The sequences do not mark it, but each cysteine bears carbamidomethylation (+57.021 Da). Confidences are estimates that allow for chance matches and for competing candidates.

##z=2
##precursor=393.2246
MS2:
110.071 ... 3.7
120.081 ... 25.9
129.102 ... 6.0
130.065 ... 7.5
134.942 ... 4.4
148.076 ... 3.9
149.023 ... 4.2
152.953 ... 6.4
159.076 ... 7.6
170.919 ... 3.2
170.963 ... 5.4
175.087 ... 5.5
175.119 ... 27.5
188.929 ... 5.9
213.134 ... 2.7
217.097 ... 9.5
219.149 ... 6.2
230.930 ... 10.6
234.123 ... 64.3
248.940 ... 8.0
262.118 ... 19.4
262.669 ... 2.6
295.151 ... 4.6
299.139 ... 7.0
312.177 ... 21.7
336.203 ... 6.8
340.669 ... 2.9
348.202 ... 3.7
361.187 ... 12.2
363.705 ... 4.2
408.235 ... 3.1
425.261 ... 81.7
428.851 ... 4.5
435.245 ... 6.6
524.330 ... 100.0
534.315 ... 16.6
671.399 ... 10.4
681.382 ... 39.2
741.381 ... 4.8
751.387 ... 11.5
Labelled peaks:
imm H	110.07
imm F	120.08
y1+	175.12
y2-NH3+	295.15
y2+	312.18
b4+	361.19
y3-NH3+	408.24
y3+	425.26
Top candidate: AFAALHR
Confidence in the match: likely

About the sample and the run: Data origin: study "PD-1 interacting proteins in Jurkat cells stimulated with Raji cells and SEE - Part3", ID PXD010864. The material is from Homo sapiens. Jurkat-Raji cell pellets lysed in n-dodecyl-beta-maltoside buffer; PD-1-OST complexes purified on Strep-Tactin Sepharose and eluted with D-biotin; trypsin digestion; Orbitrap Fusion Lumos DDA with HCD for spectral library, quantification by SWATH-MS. Experimental condition: strain: Jurkat T cells with Raji B cells; material: cell lysate; extract: Strep-Tactin affinity purification of PD-1 complexes. Digestion: trypsin. Spectra from Orbitrap Fusion Lumos. The software merged each recognised isotope cluster into one peak at charge 1.